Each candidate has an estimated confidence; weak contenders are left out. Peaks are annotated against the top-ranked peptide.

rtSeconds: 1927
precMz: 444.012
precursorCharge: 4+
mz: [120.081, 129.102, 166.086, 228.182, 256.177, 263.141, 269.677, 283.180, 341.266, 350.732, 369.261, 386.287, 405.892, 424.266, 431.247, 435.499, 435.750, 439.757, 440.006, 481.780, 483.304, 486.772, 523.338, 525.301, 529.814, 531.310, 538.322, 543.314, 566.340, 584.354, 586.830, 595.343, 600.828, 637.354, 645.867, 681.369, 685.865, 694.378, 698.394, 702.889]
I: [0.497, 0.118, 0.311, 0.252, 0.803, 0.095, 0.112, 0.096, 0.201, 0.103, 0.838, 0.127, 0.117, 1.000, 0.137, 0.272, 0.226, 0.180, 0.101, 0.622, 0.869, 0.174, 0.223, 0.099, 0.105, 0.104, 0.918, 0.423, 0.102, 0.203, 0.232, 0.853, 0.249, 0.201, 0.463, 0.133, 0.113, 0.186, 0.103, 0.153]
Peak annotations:
424.27 → y7++
538.32 → y9++
483.30 → b4
595.34 → y10++
369.26 → b3
256.18 → b2
481.78 → y8++
120.08 → b2-NH3++
645.87 → y11++
166.09 → y1
228.18 → a2
586.83 → y10-NH3++
584.35 → b5
637.35 → y11-NH3++
341.27 → a3
694.38 → y12-NH3++
439.76 → precursor-NH3++++
702.89 → y12++
681.37 → b6-NH3
529.81 → y9-NH3++
698.39 → b6
566.34 → b5-H2O
440.01 → precursor-NH3++++ iso1
283.18 → y7+++
Best hit: RVLNTNIDGRRKIAF (confidence 99%)
PTMs: none; Calculated monoisotopic mass: 1772.0169 Da; Explained intensity: 78%; Bond coverage: 8 of 14; Protein: Small ribosomal subunit protein uS13 (RPS18, P62269); Protein positions: 14-28; Taxon: Homo sapiens; Measured neutral mass: 1772.019 Da; Order not shown by the fragments: R1-V2, G9-A14

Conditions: The sample was sourced from Homo sapiens. The sample: strain: HEK 293T; extract: chymotrypsin digest. The proteins had been digested by chymotrypsin. Fragmentation: HCD; instrument: Q Exactive.